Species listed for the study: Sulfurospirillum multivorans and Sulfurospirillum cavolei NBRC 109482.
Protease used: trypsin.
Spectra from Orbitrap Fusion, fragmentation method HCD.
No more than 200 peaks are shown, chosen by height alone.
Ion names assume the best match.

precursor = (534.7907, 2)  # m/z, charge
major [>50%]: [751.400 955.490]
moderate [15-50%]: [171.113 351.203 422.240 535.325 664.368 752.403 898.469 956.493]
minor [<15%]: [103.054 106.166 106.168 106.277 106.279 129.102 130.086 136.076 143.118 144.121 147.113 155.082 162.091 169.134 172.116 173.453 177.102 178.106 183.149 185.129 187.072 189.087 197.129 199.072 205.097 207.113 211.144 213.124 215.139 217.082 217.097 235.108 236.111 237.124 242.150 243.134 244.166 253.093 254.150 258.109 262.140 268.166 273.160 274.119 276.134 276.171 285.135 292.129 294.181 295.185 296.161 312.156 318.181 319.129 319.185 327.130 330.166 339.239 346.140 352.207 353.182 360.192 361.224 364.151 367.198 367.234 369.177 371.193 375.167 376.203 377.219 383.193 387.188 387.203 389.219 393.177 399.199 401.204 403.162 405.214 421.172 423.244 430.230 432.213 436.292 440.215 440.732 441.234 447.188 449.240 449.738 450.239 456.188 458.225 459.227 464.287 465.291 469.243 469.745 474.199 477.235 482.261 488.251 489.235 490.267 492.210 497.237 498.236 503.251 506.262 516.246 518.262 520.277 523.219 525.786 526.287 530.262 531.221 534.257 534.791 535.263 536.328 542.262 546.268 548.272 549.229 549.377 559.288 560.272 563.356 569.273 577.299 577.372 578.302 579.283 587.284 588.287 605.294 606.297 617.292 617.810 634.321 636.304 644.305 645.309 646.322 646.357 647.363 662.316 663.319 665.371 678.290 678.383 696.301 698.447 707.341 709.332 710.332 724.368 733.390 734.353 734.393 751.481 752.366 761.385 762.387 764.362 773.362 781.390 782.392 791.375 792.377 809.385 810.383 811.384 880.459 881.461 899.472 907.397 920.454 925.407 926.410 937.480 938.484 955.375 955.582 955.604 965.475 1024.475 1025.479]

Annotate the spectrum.
y1-18 129.102
y1-17 130.086
a2 143.118
a2 M+1 144.121
y1 147.113
b2 171.113
b2 M+1 172.116
internal-GF-28 177.102
internal-GF-28 M+1 178.106
internal-LA 185.129
internal-SE-28 189.087
internal-SE-18 199.072
internal-GF 205.097
internal-FS-28 207.113
internal-EL-28 215.139
internal-SE 217.082
internal-FS-18 217.097
internal-FS 235.108
internal-FS M+1 236.111
internal-LAG 242.150
internal-EL 243.134
y5^2+ 268.166
internal-GFS-18 274.119
internal-AGF 276.134
y2-18 276.171
internal-GFS 292.129
y2 294.181
y2 M+1 295.185
internal-SEL-18 312.156
b3 318.181
b3 M+1 319.185
internal-SEL 330.166
internal-FSE-18 346.140
y3 351.203
y3 M+1 352.207
internal-FSE 364.151
y7-18^2+ 367.198
internal-ELAG 371.193
y7^2+ 376.203
a4 377.219
b4-18 387.203
internal-LAGF 389.219
internal-SELA 401.204
b4 405.214
internal-GFSE 421.172
y4 422.240
y4 M+1 423.244
y8-18^2+ 440.732
y8-18^2+ M+1 441.234
y8^2+ 449.738
y8^2+ M+1 450.239
y9-18^2+ 469.243
y9-18^2+ M+1 469.745
internal-FSEL 477.235
b5-18 516.246
precursor-18^2+ 525.786
precursor-18^2+ M+1 526.287
precursor^2+ 534.791
y6-18 646.357
y6-18 M+1 647.363
y6 664.368
y6 M+1 665.371
y7-18 733.390
y7-18 M+1 734.393
y7 751.400
y7 M+1 752.403
y8-18 880.459
y8-18 M+1 881.461
y8 898.469
y8 M+1 899.472
y9-18 937.480
y9-18 M+1 938.484
y9 955.490
y9 M+1 956.493

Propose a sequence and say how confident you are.
IGFSELAGFK - 99%
Likely interfering peptide: IPVGPLVDTYFHDK (3+, m/z 534.28): b2 211.144, y2 262.140, b4 367.234, y3 399.199, b5 464.287, y4 546.268, b6 577.372, y5 709.332, y6 810.383, y7 925.407, y8 1024.475